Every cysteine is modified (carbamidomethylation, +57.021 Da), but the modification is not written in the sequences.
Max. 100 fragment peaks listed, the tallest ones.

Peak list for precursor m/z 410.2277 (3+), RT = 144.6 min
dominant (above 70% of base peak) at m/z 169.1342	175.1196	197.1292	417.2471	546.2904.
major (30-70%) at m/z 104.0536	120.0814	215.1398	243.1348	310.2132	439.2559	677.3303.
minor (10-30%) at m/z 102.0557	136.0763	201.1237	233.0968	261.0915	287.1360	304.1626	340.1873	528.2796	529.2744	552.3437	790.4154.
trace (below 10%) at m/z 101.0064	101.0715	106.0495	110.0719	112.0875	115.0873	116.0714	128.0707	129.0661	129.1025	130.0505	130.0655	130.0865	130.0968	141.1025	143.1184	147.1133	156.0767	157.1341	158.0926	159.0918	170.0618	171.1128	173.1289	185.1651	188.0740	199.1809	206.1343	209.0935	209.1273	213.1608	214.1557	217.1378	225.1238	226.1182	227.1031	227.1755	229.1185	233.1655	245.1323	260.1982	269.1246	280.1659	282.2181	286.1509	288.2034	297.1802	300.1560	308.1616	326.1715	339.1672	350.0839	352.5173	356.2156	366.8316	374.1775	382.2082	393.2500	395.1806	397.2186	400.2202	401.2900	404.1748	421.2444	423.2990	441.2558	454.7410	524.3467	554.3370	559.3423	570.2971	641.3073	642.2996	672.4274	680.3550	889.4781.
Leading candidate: LEPVIMELER (very strong)
Mods: none; Calculated mass: 1227.6533 Da; Error: +6.5 ppm; Bonds covered: 8 of 9; Order not fixed by the main ion series: L1-E2
Fragment ions:
y4: 546.2904
internal-PV: 197.1292
internal-PV-CO: 169.1342
y3: 417.2471
y1: 175.1196
M immonium: 104.0536
y5: 677.3303
b2: 243.1348
a2: 215.1398
internal-PVI: 310.2132
b4: 439.2559
y2: 304.1626
E immonium: 102.0557
y4-H2O: 528.2796
y6: 790.4154
b3: 340.1873
b5: 552.3437
internal-ME: 261.0915
internal-ME-CO: 233.0968
y2-NH3: 287.1360
y1-NH3: 158.0926
y7: 889.4781
internal-IM-CO: 217.1378
y2-H2O: 286.1509
internal-VI-CO: 185.1651
internal-EPV: 326.1715
a5: 524.3467
R-NH3 immonium: 112.0875
y3-NH3: 400.2202
b2-H2O: 225.1238
b4-H2O: 421.2444
internal-PVIM: 441.2558
internal-IM: 245.1323
internal-PVIME: 570.2971
y3^2: 209.1273
internal-EP: 227.1031
internal-IME: 374.1775
internal-EPV-H2O: 308.1616
y5^2: 339.1672
internal-VI: 213.1608
internal-EP-H2O: 209.0935

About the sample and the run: organism=Homo sapiens. The proteins were cleaved with trypsin. The spectra were recorded with HCD fragmentation.